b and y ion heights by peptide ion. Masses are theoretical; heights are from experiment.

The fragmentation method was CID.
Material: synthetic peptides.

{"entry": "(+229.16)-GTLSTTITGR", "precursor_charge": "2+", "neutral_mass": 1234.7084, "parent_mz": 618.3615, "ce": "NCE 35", "peak_list": {"175.119": [7, "y1"], "232.140": [11, "y2"], "274.164": [38, "y5++"], "287.192": [21, "b1"], "333.188": [11, "y3"], "368.203": [7, "y7++"], "388.239": [42, "b2"], "424.745": [4, "y8++"], "446.272": [20, "y4"], "475.269": [2, "y9++"], "501.323": [57, "b3"], "547.320": [24, "y5"], "588.355": [93, "b4"], "648.367": [41, "y6"], "689.403": [47, "b5"], "735.400": [67, "y7"], "790.451": [100, "b6"], "848.484": [79, "y8"], "903.535": [93, "b7"], "949.531": [38, "y9"], "1004.583": [54, "b8"], "1061.604": [74, "b9"]}}

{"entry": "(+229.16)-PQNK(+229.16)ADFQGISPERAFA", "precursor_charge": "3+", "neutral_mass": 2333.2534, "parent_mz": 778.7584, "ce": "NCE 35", "peak_list": {"463.795": [5, "b4++"], "464.262": [12, "y4"], "499.313": [7, "b5++"], "538.280": [1, "y10++"], "556.827": [100, "b6++"], "569.324": [2, "b3"], "593.304": [2, "y5"], "630.361": [11, "b7++"], "669.328": [4, "y12++"], "690.357": [16, "y6"], "694.390": [33, "b8++"], "704.846": [3, "y13++"], "722.901": [22, "b9++"], "779.443": [2, "b10++"], "822.959": [24, "b11++"], "871.486": [1, "b12++"], "883.475": [8, "y14++"], "890.473": [6, "y8"], "926.582": [2, "b4"], "936.007": [8, "b13++"], "940.497": [2, "y15++"], "947.495": [21, "y9"], "997.620": [16, "b5"], "1004.526": [1, "y16++"], "1014.057": [1, "b14++"], "1049.576": [2, "b15++"], "1075.553": [6, "y10"], "1112.646": [2, "b6"], "1222.621": [49, "y11"], "1337.648": [4, "y12"], "1408.686": [2, "y13"]}}

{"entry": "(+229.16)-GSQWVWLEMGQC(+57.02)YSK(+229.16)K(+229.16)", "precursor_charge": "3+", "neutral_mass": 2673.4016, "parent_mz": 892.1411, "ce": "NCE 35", "peak_list": {"374.224": [11, "b2"], "376.276": [37, "y1"], "410.786": [5, "y3++"], "492.318": [11, "y4++"], "502.282": [21, "b3"], "572.333": [21, "y5++"], "636.363": [16, "y6++"], "664.873": [42, "y7++"], "688.362": [53, "b4"], "730.394": [58, "y8++"], "733.534": [21, "y2"], "787.430": [100, "b5"], "794.915": [53, "y9++"], "820.566": [42, "y3"], "851.457": [63, "y10++"], "944.497": [84, "y11++"], "973.509": [53, "b6"], "983.629": [26, "y4"], "994.031": [32, "y12++"], "1086.593": [74, "b7"], "1143.660": [42, "y5"], "1150.074": [37, "b15++"], "1151.100": [16, "y14++"], "1194.616": [16, "y15++"], "1215.636": [53, "b8"], "1271.718": [11, "y6"], "1328.740": [42, "y7"], "1346.677": [16, "b9"], "1403.698": [5, "b10"], "1459.780": [16, "y8"], "1531.756": [11, "b11"], "1588.823": [16, "y9"], "1701.907": [5, "y10"], "1887.986": [5, "y11"]}}

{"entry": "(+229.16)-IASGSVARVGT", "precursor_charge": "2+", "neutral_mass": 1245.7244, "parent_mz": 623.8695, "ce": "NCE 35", "peak_list": {"276.155": [1, "y3"], "343.254": [35, "b1"], "414.291": [21, "b2"], "432.257": [2, "y4"], "486.295": [75, "b8++"], "501.323": [13, "b3"], "503.294": [6, "y5"], "535.830": [10, "b9++"], "558.345": [6, "b4"], "564.340": [24, "b10++"], "602.362": [36, "y6"], "645.377": [15, "b5"], "689.394": [5, "y7"], "744.445": [27, "b6"], "746.416": [25, "y8"], "815.482": [17, "b7"], "833.448": [32, "y9"], "904.485": [100, "y10"], "971.584": [1, "b8"]}}

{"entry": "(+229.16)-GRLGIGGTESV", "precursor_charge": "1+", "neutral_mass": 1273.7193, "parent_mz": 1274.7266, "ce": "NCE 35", "peak_list": {"443.293": [6, "b2"], "556.377": [2, "b3"], "613.398": [3, "b4"], "726.482": [4, "b5"], "783.504": [6, "b6"], "832.441": [2, "y9"], "840.525": [5, "b7"], "941.573": [10, "b8"], "988.542": [6, "y10"], "1070.616": [100, "b9"], "1157.648": [27, "b10"]}}

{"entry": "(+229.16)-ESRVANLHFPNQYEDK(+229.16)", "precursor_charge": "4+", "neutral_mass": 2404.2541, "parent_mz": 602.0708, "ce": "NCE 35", "peak_list": {"301.677": [2, "b3++"], "359.213": [5, "b1"], "376.276": [23, "y1"], "379.551": [3, "b8+++"], "392.208": [2, "y4++"], "428.573": [5, "b9+++"], "443.751": [2, "b6++"], "456.237": [1, "y5++"], "460.924": [2, "b10+++"], "491.303": [37, "y2"], "498.939": [19, "b11+++"], "500.293": [5, "b7++"], "541.625": [100, "b12+++"], "545.277": [2, "y11+++"], "561.785": [20, "y7++"], "568.822": [32, "b8++"], "595.979": [3, "b13+++"], "620.345": [48, "y3"], "635.319": [10, "y8++"], "638.994": [49, "b14+++"], "642.357": [88, "b9++"], "677.336": [19, "b15+++"], "683.023": [9, "y15+++"], "690.883": [2, "b10++"], "747.904": [26, "b11++"], "772.451": [1, "b5"], "783.409": [27, "y4"], "811.934": [25, "b12++"], "886.494": [1, "b6"], "893.465": [6, "b13++"], "911.467": [3, "y5"], "1025.510": [1, "y6"], "1122.563": [1, "y7"]}}

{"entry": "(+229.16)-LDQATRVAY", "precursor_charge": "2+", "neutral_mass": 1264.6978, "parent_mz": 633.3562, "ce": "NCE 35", "peak_list": {"253.118": [2, "y2"], "343.254": [8, "b1"], "458.281": [100, "b2"], "507.301": [11, "b7++"], "508.288": [6, "y4"], "542.819": [43, "b8++"], "586.340": [8, "b3"], "609.336": [3, "y5"], "657.377": [11, "b4"], "680.373": [4, "y6"], "758.425": [4, "b5"], "808.431": [55, "y7"], "923.458": [14, "y8"]}}

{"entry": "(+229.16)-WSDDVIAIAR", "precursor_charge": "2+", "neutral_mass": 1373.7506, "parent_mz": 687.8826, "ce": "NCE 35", "peak_list": {"246.156": [2, "y2"], "359.240": [5, "y3"], "416.250": [16, "b1"], "430.277": [8, "y4"], "503.282": [7, "b2"], "543.361": [15, "y5"], "618.308": [69, "b3"], "642.430": [100, "y6"], "733.335": [87, "b4"], "757.457": [82, "y7"], "832.404": [42, "b5"], "872.484": [12, "y8"], "945.488": [24, "b6"], "959.516": [47, "y9"], "1016.525": [41, "b7"], "1129.609": [16, "b8"], "1200.646": [20, "b9"]}}

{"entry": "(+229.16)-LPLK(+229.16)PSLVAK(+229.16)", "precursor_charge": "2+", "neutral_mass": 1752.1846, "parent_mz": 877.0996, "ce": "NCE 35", "peak_list": {"343.254": [14, "b1"], "376.276": [7, "y1"], "440.307": [1, "b2"], "447.313": [8, "y2"], "546.381": [3, "y3"], "547.871": [1, "b6++"], "553.391": [3, "b3"], "600.908": [7, "y7++"], "604.413": [2, "b7++"], "653.947": [3, "b8++"], "657.450": [1, "y8++"], "659.465": [2, "y4"], "689.465": [3, "b9++"], "705.976": [100, "y9++"], "746.497": [9, "y5"], "843.550": [60, "y6"], "910.649": [27, "b4"], "1200.808": [5, "y7"], "1207.818": [3, "b7"], "1306.886": [5, "b8"], "1313.892": [1, "y8"], "1377.923": [4, "b9"], "1410.945": [43, "y9"]}}

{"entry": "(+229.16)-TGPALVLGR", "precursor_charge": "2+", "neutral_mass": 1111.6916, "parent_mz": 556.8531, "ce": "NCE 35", "peak_list": {"175.119": [19, "y1"], "232.140": [6, "y2"], "314.711": [2, "y6++"], "331.218": [26, "b1"], "345.224": [9, "y3"], "388.239": [21, "b2"], "444.293": [12, "y4"], "485.292": [5, "b3"], "628.414": [7, "y6"], "669.413": [93, "b5"], "725.467": [38, "y7"], "768.482": [100, "b6"], "782.488": [82, "y8"], "881.566": [37, "b7"], "938.587": [35, "b8"]}}

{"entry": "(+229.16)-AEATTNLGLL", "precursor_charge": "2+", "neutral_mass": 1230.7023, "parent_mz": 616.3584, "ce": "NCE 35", "peak_list": {"302.207": [11, "y3"], "415.292": [11, "y4"], "501.287": [11, "b3"], "529.334": [11, "y5"], "602.335": [11, "b4"], "817.425": [22, "b6"], "930.509": [44, "b7"], "931.509": [22, "y9"], "987.531": [100, "b8"]}}

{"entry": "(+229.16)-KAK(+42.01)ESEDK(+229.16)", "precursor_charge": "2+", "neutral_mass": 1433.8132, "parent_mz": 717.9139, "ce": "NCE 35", "peak_list": {"358.265": [2, "b1"], "364.729": [2, "b4++"], "376.276": [92, "y1"], "408.245": [1, "b5++"], "418.714": [3, "y5++"], "429.302": [14, "b2"], "472.766": [5, "b6++"], "491.303": [25, "y2"], "503.766": [4, "y6++"], "530.280": [11, "b7++"], "539.285": [1, "y7++"], "599.408": [20, "b3"], "620.345": [22, "y3"], "707.377": [21, "y4"], "728.450": [21, "b4"], "815.482": [4, "b5"], "836.420": [16, "y5"], "944.525": [20, "b6"], "1006.525": [27, "y6"], "1059.552": [100, "b7"], "1077.562": [18, "y7"]}}

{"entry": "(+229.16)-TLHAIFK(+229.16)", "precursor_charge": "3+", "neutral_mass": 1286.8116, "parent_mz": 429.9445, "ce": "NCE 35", "peak_list": {"262.176": [1, "y2++"], "291.184": [67, "b3++"], "318.718": [2, "y3++"], "326.703": [100, "b4++"], "354.236": [1, "y4++"], "376.276": [18, "y1"], "383.245": [31, "b5++"], "444.302": [16, "b2"], "456.779": [8, "b6++"], "523.344": [81, "y2"], "581.361": [14, "b3"], "636.428": [24, "y3"], "652.398": [9, "b4"], "707.465": [8, "y4"]}}